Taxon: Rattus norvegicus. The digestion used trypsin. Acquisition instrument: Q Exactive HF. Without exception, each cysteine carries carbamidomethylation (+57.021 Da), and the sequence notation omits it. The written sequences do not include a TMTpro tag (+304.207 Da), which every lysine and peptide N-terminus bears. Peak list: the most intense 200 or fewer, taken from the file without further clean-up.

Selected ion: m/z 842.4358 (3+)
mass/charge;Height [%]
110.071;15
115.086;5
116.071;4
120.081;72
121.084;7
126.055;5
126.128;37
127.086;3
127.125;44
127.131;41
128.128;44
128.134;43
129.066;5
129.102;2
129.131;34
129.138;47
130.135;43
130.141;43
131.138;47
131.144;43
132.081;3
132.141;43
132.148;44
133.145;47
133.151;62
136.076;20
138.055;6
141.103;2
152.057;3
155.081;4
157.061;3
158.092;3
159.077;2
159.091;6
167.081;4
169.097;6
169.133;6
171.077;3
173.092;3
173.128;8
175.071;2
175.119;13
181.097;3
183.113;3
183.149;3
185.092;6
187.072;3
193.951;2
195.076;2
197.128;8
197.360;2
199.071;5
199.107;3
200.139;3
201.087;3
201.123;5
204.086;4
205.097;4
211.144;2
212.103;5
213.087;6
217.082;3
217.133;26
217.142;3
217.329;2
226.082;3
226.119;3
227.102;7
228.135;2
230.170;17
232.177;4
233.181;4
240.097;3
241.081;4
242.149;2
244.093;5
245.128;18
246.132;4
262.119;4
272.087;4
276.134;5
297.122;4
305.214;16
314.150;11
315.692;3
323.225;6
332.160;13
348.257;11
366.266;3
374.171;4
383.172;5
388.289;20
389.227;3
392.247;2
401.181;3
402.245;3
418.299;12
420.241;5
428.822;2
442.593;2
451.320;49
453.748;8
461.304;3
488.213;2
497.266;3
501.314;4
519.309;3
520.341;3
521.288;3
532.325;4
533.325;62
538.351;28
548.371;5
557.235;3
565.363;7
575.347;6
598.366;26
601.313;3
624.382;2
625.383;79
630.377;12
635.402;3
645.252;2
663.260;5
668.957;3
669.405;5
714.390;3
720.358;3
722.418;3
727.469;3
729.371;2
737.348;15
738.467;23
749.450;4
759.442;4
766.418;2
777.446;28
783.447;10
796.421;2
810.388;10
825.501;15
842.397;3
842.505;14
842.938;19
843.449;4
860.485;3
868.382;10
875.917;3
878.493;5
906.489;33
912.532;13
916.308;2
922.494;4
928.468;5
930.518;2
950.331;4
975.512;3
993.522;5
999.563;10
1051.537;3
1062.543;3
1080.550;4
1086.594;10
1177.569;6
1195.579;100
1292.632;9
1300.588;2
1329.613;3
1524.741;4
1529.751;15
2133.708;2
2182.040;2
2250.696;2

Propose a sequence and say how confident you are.
LDPFESSDPFSSSSISSK - very strong, 99%

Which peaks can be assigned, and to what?
y1	451.320
y2	538.351
y3	625.383
y4	738.467
y5	825.501
y6	912.532
y7	999.563
y8	1086.594
b1	418.299
b2	533.325
b3	630.377
b4	777.446
b5	906.489
b6	993.522
b7	1080.550
b8	1195.579
b9	1292.632
y2-H2O	520.341
b4-H2O	759.442
b6-H2O	975.512
b7-H2O	1062.543
b8-H2O	1177.569
a4	749.450
a5	878.493
int(SS-H2O)	157.061
int(SI-CO)	173.128
int(SS)	175.071
int(SI-H2O)	183.113
int(DP-CO)	185.092
int(ES-H2O)	199.071
int(SI)	201.123
int(DP)	213.087
int(ES)	217.082
int(PF-CO)	217.133
int(PF)	245.128
int(PFS-H2O)	314.150
int(PFS)	332.160
int(PFE)	374.171
int(PFESSD)	663.260
imm. F	120.081
intact tag	305.214
tag reporter	126.128
tag reporter	127.125
tag reporter	127.131
tag reporter	128.128
tag reporter	128.134
tag reporter	129.131
tag reporter	129.138
tag reporter	130.135
tag reporter	130.141
tag reporter	131.138
tag reporter	131.144
tag reporter	132.141
tag reporter	132.148
tag reporter	133.145
tag reporter	133.151
imm. F isotope	121.084
int(PF) isotope	246.132